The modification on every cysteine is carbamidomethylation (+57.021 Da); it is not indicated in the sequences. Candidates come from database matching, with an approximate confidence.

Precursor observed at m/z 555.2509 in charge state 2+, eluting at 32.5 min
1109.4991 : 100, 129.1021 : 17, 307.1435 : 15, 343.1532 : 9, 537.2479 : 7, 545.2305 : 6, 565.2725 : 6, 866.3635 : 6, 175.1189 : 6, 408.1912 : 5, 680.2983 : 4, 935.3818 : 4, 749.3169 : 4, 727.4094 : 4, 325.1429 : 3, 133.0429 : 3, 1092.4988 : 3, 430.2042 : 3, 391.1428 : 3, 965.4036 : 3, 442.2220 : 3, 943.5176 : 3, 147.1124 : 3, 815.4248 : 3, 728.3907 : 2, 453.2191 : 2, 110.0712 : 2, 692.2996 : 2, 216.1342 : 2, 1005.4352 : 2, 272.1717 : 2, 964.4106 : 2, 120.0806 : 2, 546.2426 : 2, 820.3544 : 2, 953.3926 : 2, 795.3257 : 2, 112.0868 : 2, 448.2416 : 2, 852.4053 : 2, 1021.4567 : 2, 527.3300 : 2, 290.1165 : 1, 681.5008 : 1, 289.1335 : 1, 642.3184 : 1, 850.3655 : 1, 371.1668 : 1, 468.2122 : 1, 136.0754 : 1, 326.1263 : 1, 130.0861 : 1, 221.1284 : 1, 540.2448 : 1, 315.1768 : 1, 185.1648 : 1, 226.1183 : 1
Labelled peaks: y1 +R at 175.12, y4 +FQD at 565.27, y5 +D at 680.30, y6 +D at 795.33, y7 +A at 866.36, b3 +SRA at 315.18, b4 +D at 430.20, b5 +D at 545.23, b6 +F at 692.30, b7 +Q at 820.35, b8 +D at 935.38, y8-NH3 at 1005.44, prec-H2O++ at 546.24, prec at 1109.50, Imm-R-NH3 at 112.09, Imm-F at 120.08
Candidate sequences:
1) SRADDFQDR 99%
Modified residues: none
Formula: C44H68N16O18
Calculated mass: 1108.4897 Da
Cleavages seen: 7 of 8
Neutral mass: 1108.487 Da
Order not fixed by the main ion series: S1-R2

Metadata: Protein digestion was performed with trypsin. Spectra were acquired on Orbitrap Exploris 480.